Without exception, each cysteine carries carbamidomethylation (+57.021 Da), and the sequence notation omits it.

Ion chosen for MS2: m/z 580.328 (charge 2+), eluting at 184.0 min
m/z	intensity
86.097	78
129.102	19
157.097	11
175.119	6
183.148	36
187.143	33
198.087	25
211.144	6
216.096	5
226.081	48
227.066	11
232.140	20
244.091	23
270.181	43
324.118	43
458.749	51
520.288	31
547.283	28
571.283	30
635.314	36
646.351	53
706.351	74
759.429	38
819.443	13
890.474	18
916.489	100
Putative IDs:
- GVLMLVSLN(+0.98)GR (0.90)
- GVLMLVSIN(+0.98)GR (0.05)
The I/L forms fit the peaks equally well.
Calculated mass: 1158.6431 Da | Protein: Tol-Pal system protein TolB (tolB, P0A173) | Residues: 401-411 | Taxon: Pseudomonas putida | Order not shown by the fragments: G1-V2, S7-N9
Labelled peaks for the leading candidate: 86.097 imm. L/I, 129.102 a2, 157.097 b2, 175.119 y1, 232.140 y2, 270.181 b3, 547.283 y5, 646.351 y6, 759.429 y7, 890.474 y8

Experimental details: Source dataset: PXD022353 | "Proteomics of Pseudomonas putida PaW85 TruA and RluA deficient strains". The sample comes from Pseudomonas putida KT2440. Sample conditions: strain: PaW85 (KT2440 isogenic); material: whole cells; genotype: wild type; medium: M9 glucose + casamino acids; time: mid-log phase. The proteins had been digested by trypsin. Run on LTQ Orbitrap XL.